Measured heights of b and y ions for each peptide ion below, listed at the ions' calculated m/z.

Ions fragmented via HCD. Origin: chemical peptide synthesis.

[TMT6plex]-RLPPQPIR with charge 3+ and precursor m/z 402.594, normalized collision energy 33
<pre>
• [411.263, 100] b5 2+
• [385.256, 92] y3
• [175.119, 69] y1
• [193.639, 49] b1 2+
• [610.367, 47] y5
• [459.790, 34] b6 2+
• [707.420, 32] y6
• [354.214, 30] y6 2+
• [386.271, 28] b1
• [516.332, 25] b7 2+
• [298.708, 20] b3 2+
• [347.234, 19] b4 2+
• [513.314, 15] y4
• [250.181, 12] b2 2+
• [193.132, 10] y3 2+
• [305.687, 9] y5 2+
• [821.519, 7] b5
• [288.203, 6] y2
• [410.756, 6] y7 2+
• [820.504, 5] y7
• [499.355, 2] b2
• [693.461, 2] b4
</pre>

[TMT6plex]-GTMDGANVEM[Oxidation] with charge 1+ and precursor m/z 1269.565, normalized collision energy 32
<pre>
• [634.307, 100] b4
• [876.408, 76] b7
• [975.477, 50] b8
• [1104.519, 47] b9
• [762.365, 30] b6
• [691.328, 19] b5
• [388.239, 12] b2
• [519.280, 12] b3
• [287.192, 4] b1
</pre>

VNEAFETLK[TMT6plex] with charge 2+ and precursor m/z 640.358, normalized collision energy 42
<pre>
• [376.276, 100] y1
• [214.119, 59] b2
• [590.407, 52] y3
• [489.360, 44] y2
• [719.450, 31] y4
• [343.161, 29] b3
• [866.518, 21] y5
• [937.556, 6] y6
• [414.198, 4] b4
• [1066.598, 2] y7
</pre>

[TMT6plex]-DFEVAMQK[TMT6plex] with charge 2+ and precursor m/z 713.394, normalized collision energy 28
<pre>
• [621.308, 100] b3
• [345.197, 67] b1
• [791.414, 66] b5
• [720.377, 58] b4
• [706.412, 52] y4
• [376.276, 44] y1
• [635.375, 38] y3
• [504.334, 34] y2
• [805.480, 28] y5
• [922.454, 27] b6
• [492.266, 25] b2
• [1081.591, 21] y7
• [1050.513, 16] b7
• [934.523, 13] y6
</pre>

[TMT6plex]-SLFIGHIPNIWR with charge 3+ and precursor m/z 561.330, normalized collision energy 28
<pre>
• [442.763, 100] b6 2+
• [685.378, 85] y5
• [499.305, 34] b7 2+
• [747.460, 23] b5
• [798.462, 8] y6
• [577.355, 6] b3
• [343.193, 5] y5 2+
• [884.519, 5] b6
• [468.264, 4] y7 2+
• [690.439, 4] b4
• [175.119, 3] y1
• [399.735, 2] y6 2+
• [430.286, 2] b2
• [496.775, 2] y8 2+
• [588.325, 2] y4
• [661.395, 2] b10 2+
• [935.521, 1] y7
• [997.603, 1] b7
</pre>

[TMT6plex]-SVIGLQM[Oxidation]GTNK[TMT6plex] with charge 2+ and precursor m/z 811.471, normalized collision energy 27
<pre>
• [529.355, 100] b3
• [416.271, 85] b2
• [699.460, 50] b5
• [1093.587, 40] y8
• [317.202, 38] b1
• [827.519, 34] b6
• [648.388, 33] y4
• [376.276, 32] y1
• [586.376, 29] b4
• [490.319, 24] y2
• [795.423, 23] y5
• [923.482, 21] y6
• [1206.671, 17] y9
• [974.554, 10] b7
• [603.839, 9] y9 2+
• [591.366, 8] y3
• [1036.566, 7] y7
• [1305.740, 7] y10
• [653.374, 5] y10 2+
• [1031.576, 3] b8
• [1132.623, 3] b9
</pre>